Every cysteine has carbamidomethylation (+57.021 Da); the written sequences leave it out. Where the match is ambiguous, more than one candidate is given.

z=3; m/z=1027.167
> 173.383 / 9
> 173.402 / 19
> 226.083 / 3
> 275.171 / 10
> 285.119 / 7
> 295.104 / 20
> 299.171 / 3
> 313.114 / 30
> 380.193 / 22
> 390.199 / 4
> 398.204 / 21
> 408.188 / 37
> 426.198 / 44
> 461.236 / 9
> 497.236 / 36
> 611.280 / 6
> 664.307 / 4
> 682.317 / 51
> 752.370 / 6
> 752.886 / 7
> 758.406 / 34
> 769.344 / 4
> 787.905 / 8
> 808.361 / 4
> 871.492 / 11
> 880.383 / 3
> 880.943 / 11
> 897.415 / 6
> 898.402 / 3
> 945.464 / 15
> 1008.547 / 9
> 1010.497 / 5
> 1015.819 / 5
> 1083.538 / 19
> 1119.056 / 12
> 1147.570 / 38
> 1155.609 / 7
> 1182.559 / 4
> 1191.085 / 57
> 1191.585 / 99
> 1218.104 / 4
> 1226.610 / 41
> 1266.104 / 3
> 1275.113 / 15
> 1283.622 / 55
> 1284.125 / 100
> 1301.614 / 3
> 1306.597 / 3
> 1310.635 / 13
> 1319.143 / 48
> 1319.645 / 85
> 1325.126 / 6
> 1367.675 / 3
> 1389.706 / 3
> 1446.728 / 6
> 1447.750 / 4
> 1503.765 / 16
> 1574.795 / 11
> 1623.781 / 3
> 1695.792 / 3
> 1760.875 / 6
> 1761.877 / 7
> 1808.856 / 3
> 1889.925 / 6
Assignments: 275.171 [y3 +AGK] | 390.199 [y4 +D] | 461.236 [y5 +A] | 758.406 [y8 +PTV] | 871.492 [y9 +L] | 1008.547 [y10 +H] | 1155.609 [y11 +F] | 1389.706 [y13 +YA] | 1446.728 [y14 +G] | 1503.765 [y15 +G] | 1574.795 [y16 +A] | 787.905 [y16++] | 1760.875 [y17 +W] | 880.943 [y17++] | 1889.925 [y18 +E] | 945.464 [y18++] | 1083.538 [y20++ +LY] | 1119.056 [y21++ +A] | 1147.570 [y22++ +G] | 1191.085 [y23++ +S] | 1226.610 [y24++ +A] | 1283.622 [y25++ +N] | 1319.143 [y26++ +A] | 1182.559 [y23-NH3++] | 1218.104 [y24-NH3++] | 1275.113 [y25-NH3++] | 1310.635 [y26-NH3++] | 226.083 [b3-NH3] | 313.114 [b4-NH3] | 426.198 [b5-NH3] | 497.236 [b6-NH3] | 611.280 [b7-NH3] | 682.317 [b8-NH3] | 769.344 [b9-NH3] | 897.415 [b11-NH3] | 1010.497 [b12-NH3] | 1301.614 [b14-H2O] | 299.171 [internal IAN] | 1191.585 [y23++ iso1] | 1284.125 [y25++ iso1] | 1319.645 [y26++ iso1] | 1761.877 [y17 iso1]
Candidates, best first:
- ANGSIANASGALYEWAGGYAFHLPTVADAGK: very likely, 95%
PTMs: none
Calculated mass: 3078.4835 Da
Explained intensity: 83%
Backbone bonds with an ion: 20 of 30
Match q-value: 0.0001
Protein: Uncharacterized protein (FEAC_09450, A0A0D8FVC6)
Protein's organism: Ferrimicrobium acidiphilum
Neutral mass: 3078.479 Da
Stretches of unproven order: A1-I5, L12-Y13, Y19-A20, P24-V26, A29-K31

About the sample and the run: Organism: Ferrimicrobium acidiphilum DSM 19497. Sample conditions: run type: fraction series; strain: DSM 19497; material: cells; fraction: basic reverse phase fraction 06. Protease for the digest: trypsin. Acquisition details: instrument Orbitrap Fusion, fragmentation HCD.